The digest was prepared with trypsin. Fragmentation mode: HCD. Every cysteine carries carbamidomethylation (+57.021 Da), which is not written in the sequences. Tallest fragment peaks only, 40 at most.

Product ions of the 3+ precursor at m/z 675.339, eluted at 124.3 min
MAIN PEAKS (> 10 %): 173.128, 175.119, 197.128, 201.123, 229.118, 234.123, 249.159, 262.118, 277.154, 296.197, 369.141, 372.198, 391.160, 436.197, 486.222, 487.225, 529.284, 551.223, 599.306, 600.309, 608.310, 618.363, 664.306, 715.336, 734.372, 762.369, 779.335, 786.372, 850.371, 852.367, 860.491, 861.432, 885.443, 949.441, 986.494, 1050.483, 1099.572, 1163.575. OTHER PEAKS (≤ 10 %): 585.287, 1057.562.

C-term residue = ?
Arginine (R)

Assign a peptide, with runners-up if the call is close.
YLVEEGAVITVADIDM[+15.9949]NR (firm, 99%)

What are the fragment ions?
175.119 y1, 436.197 y3, 551.223 y4, 664.306 y5, 779.335 y6, 850.371 y7, 949.441 y8, 1050.483 y9, 1163.575 y10, 277.154 b2, 762.369 b7, 861.432 b8, 372.198 y3-CH4SO, 487.225 y4-CH4SO, 600.309 y5-CH4SO, 715.336 y6-CH4SO, 786.372 y7-CH4SO, 885.443 y8-CH4SO, 986.494 y9-CH4SO, 1099.572 y10-CH4SO, 1057.562 b10-H2O, 249.159 a2, 734.372 a7, 173.128 internal-TV-CO, 201.123 internal-TV, 229.118 internal-VE

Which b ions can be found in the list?
b2, b7 and b8.

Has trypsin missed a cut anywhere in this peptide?
Zero.

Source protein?
Leucine dehydrogenase (B9G79_08965, A0A1Z3N8C0, Bdellovibrio bacteriovorus), residues 197 to 214.